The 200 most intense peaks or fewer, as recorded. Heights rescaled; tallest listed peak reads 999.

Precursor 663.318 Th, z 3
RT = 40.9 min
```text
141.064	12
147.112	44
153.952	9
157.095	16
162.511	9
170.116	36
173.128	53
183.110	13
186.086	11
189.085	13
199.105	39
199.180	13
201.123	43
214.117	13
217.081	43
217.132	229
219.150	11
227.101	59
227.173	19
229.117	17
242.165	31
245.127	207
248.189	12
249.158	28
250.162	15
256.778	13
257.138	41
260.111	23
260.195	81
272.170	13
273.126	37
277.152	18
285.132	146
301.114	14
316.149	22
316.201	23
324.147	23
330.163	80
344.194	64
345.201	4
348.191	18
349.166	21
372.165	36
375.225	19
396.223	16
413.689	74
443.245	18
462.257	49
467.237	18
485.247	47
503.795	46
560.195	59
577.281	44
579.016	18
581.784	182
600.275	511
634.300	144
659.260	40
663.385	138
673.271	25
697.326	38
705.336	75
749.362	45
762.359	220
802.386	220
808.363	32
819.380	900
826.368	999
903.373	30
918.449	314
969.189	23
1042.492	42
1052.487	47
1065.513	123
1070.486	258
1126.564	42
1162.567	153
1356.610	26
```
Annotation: y1 at 147.112 | int. VG at 157.095 | int. SL-CO at 173.128 | int. SL-H2O at 183.110 | int. GGA at 186.086 | int. PE-CO at 199.105 | int. SL at 201.123 | int. VGG at 214.117 | int. PF-CO at 217.132 | int. PE at 227.101 | int. LD at 229.117 | int. PF at 245.127 | a2 at 257.138 | y2 at 260.195 | b2 at 285.132 | int. GAGD at 301.114 | int. SLD at 316.149 | int. PFV at 344.194 | int. PFV 13C at 345.201 | int. FSL at 348.191 | b6 2+ at 349.166 | b3 at 372.165 | y3 at 375.225 | b7 2+ at 413.689 | y4 at 462.257 | b4-H2O at 467.237 | b4 at 485.247 | y5 at 577.281 | y12 2+ at 581.784 | b5 at 600.275 | y6 at 634.300 | b6 at 697.326 | y7 at 705.336 | y8 at 762.359 | b7-H2O at 808.363 | y9 at 819.380 | b7 at 826.368 | y10 at 918.449 | a9 at 1042.492 | b9-H2O at 1052.487 | y11 at 1065.513 | b9 at 1070.486 | y12 at 1162.567
Proposed sequence: HFSLDPEPFVGGAGDSDIK (confident, 99%)
Monoisotopic mass: 1986.9323 Da | Matched intensity: 82% | Bonds covered: 17 of 18 | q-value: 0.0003 | Precursor neutral mass: 1986.932 Da | Order not shown by the fragments: H1-F2

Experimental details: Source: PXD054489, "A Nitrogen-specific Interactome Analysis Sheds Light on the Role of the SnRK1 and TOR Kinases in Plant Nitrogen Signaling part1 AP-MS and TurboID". The origin of the sample is Arabidopsis thaliana. Sample details: strain: PSB-D cell culture; material: cell suspension culture cells. The enzyme used for digestion was trypsin. Instrument: Q Exactive.